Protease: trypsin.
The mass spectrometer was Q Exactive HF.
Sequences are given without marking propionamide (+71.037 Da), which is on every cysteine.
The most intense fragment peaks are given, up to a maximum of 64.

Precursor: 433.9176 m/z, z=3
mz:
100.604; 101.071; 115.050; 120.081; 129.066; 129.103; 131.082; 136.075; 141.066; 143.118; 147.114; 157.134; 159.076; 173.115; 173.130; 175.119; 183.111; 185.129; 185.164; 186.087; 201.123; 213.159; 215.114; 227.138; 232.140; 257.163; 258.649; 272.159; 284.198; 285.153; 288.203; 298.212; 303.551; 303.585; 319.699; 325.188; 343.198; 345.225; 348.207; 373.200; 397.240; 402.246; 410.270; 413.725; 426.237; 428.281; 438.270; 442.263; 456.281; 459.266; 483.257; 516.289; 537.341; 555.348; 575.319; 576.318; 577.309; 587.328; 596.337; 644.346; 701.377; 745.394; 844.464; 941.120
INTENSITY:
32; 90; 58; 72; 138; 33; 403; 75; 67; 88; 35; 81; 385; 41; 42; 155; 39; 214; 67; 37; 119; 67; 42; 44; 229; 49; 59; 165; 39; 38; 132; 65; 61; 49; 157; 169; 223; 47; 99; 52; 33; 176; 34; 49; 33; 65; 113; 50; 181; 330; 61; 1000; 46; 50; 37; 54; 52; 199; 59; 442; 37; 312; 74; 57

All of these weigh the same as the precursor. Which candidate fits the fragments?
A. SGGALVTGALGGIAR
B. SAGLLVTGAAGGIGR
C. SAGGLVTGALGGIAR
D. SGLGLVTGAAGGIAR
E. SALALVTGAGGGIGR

E, that is, SALALVTGAGGGIGR. How many b and y ions match? 1 for A, 8 for B, 2 for C, 1 for D and 18 for E.

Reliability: 0.99
What each peak is:
| m/z | ion |
|---|---|
| 175.119 | y(1) |
| 232.140 | y(2) |
| 345.225 | y(3) |
| 173.115 | y(3)(2+) |
| 402.246 | y(4) |
| 459.266 | y(5) |
| 516.289 | y(6) |
| 258.649 | y(6)(2+) |
| 587.328 | y(7) |
| 644.346 | y(8) |
| 745.394 | y(9) |
| 373.200 | y(9)(2+) |
| 844.464 | y(10) |
| 159.076 | b(2) |
| 272.159 | b(3) |
| 343.198 | b(4) |
| 456.281 | b(5) |
| 555.348 | b(6) |
| 215.114 | y(2)-17 |
| 413.725 | y(10)-18(2+) |
| 141.066 | b(2)-18 |
| 325.188 | b(4)-18 |
| 438.270 | b(5)-18 |
| 537.341 | b(6)-18 |
| 131.082 | a(2) |
| 101.071 | int(GA-28) |
| 115.050 | int(GG) |
| 129.066 | int(GA) |
| 157.134 | int(AL-28) |
| 173.130 | int(VT-28) |
| 183.111 | int(VT-18) |
| 185.129 | int(AL) |
| 185.164 | int(LV-28) |
| 186.087 | int(GAG) |
| 201.123 | int(VT) |
| 213.159 | int(LV) |
| 284.198 | int(ALV) |
| 298.212 | int(LAL) |